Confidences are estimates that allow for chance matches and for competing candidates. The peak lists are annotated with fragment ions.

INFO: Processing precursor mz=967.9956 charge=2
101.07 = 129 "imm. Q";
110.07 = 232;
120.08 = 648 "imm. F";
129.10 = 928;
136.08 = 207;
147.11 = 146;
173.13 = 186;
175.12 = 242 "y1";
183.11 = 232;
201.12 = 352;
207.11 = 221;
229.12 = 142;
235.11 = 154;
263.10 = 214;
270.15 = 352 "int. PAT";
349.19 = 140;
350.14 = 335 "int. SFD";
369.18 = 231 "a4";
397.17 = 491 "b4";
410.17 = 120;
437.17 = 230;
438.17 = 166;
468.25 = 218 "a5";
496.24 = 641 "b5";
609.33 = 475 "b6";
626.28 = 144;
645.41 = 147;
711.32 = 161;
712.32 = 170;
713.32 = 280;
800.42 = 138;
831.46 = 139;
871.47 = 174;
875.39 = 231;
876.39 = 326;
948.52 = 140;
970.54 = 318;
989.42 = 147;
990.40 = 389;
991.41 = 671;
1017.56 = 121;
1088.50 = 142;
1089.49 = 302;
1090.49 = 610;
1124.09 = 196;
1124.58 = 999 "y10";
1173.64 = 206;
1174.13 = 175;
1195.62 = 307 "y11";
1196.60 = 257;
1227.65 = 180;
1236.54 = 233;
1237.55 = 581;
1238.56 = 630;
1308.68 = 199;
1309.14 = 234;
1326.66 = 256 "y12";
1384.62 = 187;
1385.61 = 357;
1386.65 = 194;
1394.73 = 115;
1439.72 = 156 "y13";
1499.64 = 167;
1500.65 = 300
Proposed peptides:
1. [Gln->pyro-Glu]-QGEVVLMAPATASFDLFR (very likely)
Mass error: +8.2 ppm
Share of listed intensity explained: 30%
Backbone bonds with an ion: 6 of 17
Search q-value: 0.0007

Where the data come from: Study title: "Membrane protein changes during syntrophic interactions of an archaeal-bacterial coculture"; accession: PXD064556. The study covers Nitratidesulfovibrio vulgaris str. Hildenborough and Methanococcus maripaludis S2. Experimental condition: material: whole cells; medium: CCMA medium, anaerobic, 37 °C; time: stationary phase. The protease used was trypsin. Instrument: Orbitrap Exploris 480 (fragmentation by HCD).